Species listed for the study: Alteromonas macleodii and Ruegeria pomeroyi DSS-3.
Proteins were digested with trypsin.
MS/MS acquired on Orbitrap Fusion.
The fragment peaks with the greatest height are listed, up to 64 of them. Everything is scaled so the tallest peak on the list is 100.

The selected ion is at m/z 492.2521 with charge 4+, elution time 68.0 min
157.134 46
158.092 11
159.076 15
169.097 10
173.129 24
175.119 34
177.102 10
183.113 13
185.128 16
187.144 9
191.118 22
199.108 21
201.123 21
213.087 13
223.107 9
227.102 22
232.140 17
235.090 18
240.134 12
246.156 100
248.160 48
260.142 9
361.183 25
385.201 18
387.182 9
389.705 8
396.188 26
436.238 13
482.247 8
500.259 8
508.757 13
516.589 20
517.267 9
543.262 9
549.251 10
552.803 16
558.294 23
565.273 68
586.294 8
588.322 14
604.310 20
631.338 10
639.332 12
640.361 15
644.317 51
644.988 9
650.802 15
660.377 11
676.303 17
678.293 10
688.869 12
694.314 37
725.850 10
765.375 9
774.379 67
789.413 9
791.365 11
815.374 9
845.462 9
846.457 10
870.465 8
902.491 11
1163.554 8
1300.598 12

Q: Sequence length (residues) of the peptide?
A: 19 residues in total.

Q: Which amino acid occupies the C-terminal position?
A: R, that is, arginine.

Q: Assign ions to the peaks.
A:
| m/z | ion |
|---|---|
| 175.119 | y1 +R |
| 246.156 | y2 +A |
| 361.183 | y3 +D |
| 565.273 | y5 +GF |
| 694.314 | y6 +E |
| 791.365 | y7 +P |
| 396.188 | y7++ |
| 260.142 | b2 +MK |
| 389.705 | b7++ |
| 552.803 | b11++ |
| 588.322 | b12++ +A |
| 158.092 | y1-NH3 |
| 676.303 | y6-H2O |
| 387.182 | y7-H2O++ |
| 586.294 | y12-NH3++ |

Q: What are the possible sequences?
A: MKAPNHVLVGGAPEGFDAR, 0.99

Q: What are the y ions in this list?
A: y1, y2, y3, y5, y6 and y7.

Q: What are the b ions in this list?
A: b2, b7, b11 and b12.

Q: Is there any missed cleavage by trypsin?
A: 1, after K2.